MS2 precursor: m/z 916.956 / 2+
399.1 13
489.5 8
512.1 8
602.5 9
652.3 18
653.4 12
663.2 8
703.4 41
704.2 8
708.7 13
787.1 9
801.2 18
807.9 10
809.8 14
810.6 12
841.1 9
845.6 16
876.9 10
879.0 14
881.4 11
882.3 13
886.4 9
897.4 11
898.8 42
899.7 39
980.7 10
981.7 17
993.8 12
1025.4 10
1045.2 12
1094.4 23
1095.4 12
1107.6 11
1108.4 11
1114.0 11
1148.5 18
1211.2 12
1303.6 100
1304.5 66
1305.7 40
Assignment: TLSDLPVDM(+15.99)AATLQEGR, 0.99
Calculated mass: 1831.8986 Da; Intensity explained: 42%; Cleavages seen: 7 of 16; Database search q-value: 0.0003; Protein match: Protein RETICULATA-RELATED 4, chloroplastic-like (KP509_29G029100, A0A8T2R7Z9); Taxon: Ceratopteris richardii; Observed mass: 1831.897 Da; Residues the ladder does not order: T1-L2, S3-L5, P6-V7, D8-M9, Q14-R17
Marked peaks:
399.1  b4-H2O
489.5  y4
512.1  b5-H2O
602.5  y5
652.3  y12^2
703.4  y6
704.2  y6 M+1
809.8  y15^2
845.6  y8
1107.6  y10
1303.6  y12
1304.5  y12 M+1

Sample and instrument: Origin (species): Ceratopteris richardii. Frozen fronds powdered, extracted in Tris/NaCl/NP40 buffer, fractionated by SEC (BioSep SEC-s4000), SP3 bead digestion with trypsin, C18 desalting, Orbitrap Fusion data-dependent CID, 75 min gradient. The sample: run type: fraction series; material: frond extract; extract: native extract, size exclusion chromatography. Protease used: trypsin. The peptides were measured on Orbitrap Fusion. Fragment masses are of low resolution, good to about 0.5 m/z.